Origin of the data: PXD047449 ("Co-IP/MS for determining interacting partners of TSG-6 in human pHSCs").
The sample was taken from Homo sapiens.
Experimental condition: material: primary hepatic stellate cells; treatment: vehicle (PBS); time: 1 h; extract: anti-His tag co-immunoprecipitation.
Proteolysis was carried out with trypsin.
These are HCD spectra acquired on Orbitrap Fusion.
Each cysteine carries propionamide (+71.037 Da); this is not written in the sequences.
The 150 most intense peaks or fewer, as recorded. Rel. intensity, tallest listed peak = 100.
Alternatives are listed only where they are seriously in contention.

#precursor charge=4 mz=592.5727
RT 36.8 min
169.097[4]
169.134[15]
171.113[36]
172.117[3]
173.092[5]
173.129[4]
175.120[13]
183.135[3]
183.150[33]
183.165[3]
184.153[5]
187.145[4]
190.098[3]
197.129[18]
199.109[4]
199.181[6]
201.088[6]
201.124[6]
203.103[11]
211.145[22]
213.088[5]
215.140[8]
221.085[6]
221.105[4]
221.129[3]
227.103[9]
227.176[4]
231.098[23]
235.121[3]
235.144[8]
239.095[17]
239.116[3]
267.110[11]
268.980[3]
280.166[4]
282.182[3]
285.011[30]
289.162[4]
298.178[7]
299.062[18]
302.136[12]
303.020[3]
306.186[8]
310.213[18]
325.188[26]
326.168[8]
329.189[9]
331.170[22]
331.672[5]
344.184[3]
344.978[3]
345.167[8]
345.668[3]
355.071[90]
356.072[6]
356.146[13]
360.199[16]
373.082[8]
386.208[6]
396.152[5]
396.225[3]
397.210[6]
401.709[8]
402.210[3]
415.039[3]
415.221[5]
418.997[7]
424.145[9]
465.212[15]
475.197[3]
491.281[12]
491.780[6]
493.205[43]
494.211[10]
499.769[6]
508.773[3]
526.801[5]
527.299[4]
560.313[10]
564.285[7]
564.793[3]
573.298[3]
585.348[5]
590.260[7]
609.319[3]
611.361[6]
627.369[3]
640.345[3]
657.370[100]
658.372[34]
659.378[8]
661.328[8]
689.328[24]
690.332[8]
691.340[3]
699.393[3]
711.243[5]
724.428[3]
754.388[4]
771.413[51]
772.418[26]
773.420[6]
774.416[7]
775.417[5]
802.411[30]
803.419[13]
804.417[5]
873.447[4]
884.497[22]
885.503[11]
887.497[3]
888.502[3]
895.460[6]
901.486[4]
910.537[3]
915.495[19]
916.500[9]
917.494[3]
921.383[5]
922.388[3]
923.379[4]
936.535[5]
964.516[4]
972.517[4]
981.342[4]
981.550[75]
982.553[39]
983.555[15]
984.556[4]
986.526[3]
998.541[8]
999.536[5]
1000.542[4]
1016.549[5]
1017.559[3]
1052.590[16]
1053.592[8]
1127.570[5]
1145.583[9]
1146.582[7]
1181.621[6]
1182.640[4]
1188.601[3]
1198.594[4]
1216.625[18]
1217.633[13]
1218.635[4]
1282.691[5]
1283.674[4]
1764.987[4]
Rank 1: VAPEEHPVLLTEAPLNPK[Lactyl]ANR (prob. 0.75); else something unlisted (prob. 0.25)
Fragment assignments: 657.370 [y5], 981.550 [y8], 771.413 [y6], 493.205 [int(PEEH)], 982.553 [y8 M+1], 171.113 [b2], 658.372 [y5 M+1], 325.188 [int(PLN)], 772.418 [y6 M+1], 689.328 [int(PEEHPV)], 884.497 [y7], 310.213 [int(PVL)], 360.199 [y3], 1052.590 [y9], 983.555 [y8 M+2], 356.146 [int(PEE)], 175.120 [y1], 491.281 [y8²⁺], 302.136 [int(TEA)], 885.503 [y7 M+1], 494.211 [int(PEEH) M+1], 560.313 [y4], 329.189 [y5²⁺], 659.378 [y5 M+2], 690.332 [int(PEEHPV) M+1], 1053.592 [y9 M+1], 590.260 [int(PEEHP)], 491.780 [y8²⁺ M+1], 1181.621 [y10], 397.210 [b4], 386.208 [y6²⁺], 773.420 [y6 M+2], 396.152 [int(EEH)], 1282.691 [y11], 526.801 [y9²⁺], 415.221 [int(LTEA)], 984.556 [y8 M+3], 754.388 [y6-NH3], 964.516 [y8-NH3], 289.162 [y2], 527.299 [y9²⁺ M+1], 972.517 [b9], 640.345 [y5-NH3], 691.340 [int(PEEHPV) M+2], 344.184 [int(LTE)], 396.225 [int(APLN)], 172.117 [b2 M+1], 282.182 [int(APL)]